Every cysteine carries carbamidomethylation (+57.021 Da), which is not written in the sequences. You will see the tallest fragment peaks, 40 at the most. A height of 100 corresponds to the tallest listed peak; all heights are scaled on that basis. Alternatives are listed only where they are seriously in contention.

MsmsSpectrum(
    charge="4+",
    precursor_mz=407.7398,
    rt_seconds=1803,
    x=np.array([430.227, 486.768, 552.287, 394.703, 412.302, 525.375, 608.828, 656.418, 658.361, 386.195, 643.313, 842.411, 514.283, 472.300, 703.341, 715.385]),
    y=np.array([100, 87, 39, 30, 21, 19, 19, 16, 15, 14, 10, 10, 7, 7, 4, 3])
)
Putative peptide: AIKVIMLAQEEARR
Confidence in the match: 90%
Alternatives: none found
Mods: none
Calculated mass: 1626.9239 Da
Mass error: +3.8 ppm
Neutral mass: 1626.930 Da
Marked peaks: 386.195: y6-NH3^2, 394.703: y6^2, 430.227: y7^2, 472.300: internal KVIM, 486.768: y8^2, 514.283: y4-NH3, 525.375: b5, 552.287: y9^2, 608.828: y10^2, 643.313: y5-NH3, 656.418: b6, 658.361: y11^2, 842.411: y7-NH3

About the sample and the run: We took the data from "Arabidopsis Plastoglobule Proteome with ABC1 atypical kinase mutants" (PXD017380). Sample source (organism): Arabidopsis thaliana. Recorded for this sample: strain: Col-0; time: 2.5 weeks growth; medium: soil, 16 hour photoperiod. Digestion was done with trypsin. Note that the instrument was Q Exactive.